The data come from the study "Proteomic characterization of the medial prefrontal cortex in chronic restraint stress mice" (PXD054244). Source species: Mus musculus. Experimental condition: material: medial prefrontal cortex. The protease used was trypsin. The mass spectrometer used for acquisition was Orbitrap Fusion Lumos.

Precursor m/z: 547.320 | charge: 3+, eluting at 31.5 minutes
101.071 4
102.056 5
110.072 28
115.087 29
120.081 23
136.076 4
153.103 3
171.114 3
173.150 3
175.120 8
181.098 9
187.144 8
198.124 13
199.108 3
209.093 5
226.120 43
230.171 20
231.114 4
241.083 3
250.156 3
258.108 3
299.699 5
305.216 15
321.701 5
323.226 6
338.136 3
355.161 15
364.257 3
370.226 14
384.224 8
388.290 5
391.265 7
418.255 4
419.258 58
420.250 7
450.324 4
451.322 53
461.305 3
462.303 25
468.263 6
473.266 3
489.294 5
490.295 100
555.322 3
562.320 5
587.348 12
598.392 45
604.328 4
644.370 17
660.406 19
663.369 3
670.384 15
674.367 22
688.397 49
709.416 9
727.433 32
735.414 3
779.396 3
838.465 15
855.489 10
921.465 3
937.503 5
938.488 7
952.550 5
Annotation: 451.322 -> y1 | 598.392 -> y2 | 299.699 -> y2(2+) | 727.433 -> y3 | 855.489 -> y4 | 952.550 -> y5 | 419.258 -> b1 | 490.295 -> b2 | 587.348 -> b3 | 688.397 -> b4 | 709.416 -> y3-H2O | 838.465 -> y4-NH3 | 468.263 -> y5-NH3(2+) | 473.266 -> b2-NH3 | 670.384 -> b4-H2O | 391.265 -> a1 | 462.303 -> a2 | 660.406 -> a4 | 171.114 -> internal-PT-CO | 181.098 -> internal-PT-H2O | 198.124 -> internal-PQ-CO | 199.108 -> internal-PT | 226.120 -> internal-PQ | 258.108 -> internal-QE | 355.161 -> internal-PQE | 101.071 -> immonium Q | 102.056 -> immonium E | 120.081 -> immonium F | 305.216 -> cleaved tag
Peptide call: [TMTpro]-NAPTPQEFK[TMTpro]
Certainty: almost certain, 99%
Chemical formula: C62[13C]14H120N14[15N]4O21; Calculated mass: 1638.9227 Da; Intensity explained: 70%; Backbone bonds with an ion: 8 of 8; Protein match: Neural cell adhesion molecule 1 (Ncam1, P13595); Location: 122-130; Species: Mus musculus